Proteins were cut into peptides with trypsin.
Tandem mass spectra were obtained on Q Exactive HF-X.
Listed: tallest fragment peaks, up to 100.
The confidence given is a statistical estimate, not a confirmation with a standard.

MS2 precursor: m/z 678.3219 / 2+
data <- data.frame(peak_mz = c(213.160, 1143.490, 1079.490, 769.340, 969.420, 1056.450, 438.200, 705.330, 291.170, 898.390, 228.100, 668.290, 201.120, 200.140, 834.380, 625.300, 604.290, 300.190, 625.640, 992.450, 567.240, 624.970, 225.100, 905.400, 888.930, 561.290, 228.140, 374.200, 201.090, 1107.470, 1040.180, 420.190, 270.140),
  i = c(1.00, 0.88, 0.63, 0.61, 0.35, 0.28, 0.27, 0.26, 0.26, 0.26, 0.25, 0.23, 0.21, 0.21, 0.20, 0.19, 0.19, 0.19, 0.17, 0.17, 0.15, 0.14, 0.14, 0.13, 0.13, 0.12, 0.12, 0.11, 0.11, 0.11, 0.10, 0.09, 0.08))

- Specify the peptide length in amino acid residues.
  Number of residues: 13.

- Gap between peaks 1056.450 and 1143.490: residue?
  The gap comes to 87.040. The residue that fits is serine (S), residue mass 87.032.

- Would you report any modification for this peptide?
  Yes, oxidation on M10.

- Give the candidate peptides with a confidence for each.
  1) VLSSAETTEM(ox)SGK (99%)

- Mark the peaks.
  291.170 = y_3, 438.200 = y_4, 567.240 = y_5, 668.290 = y_6, 769.340 = y_7, 898.390 = y_8, 969.420 = y_9, 1056.450 = y_10, 1143.490 = y_11, 213.160 = b_2, 300.190 = b_3, 420.190 = y_4-18, 604.290 = y_6-64, 834.380 = y_8-64, 992.450 = y_10-64, 1079.490 = y_11-64

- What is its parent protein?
  Dehydrogenase/reductase SDR family member 1 (Dhrs1, F7F1T8), residues 222 to 234.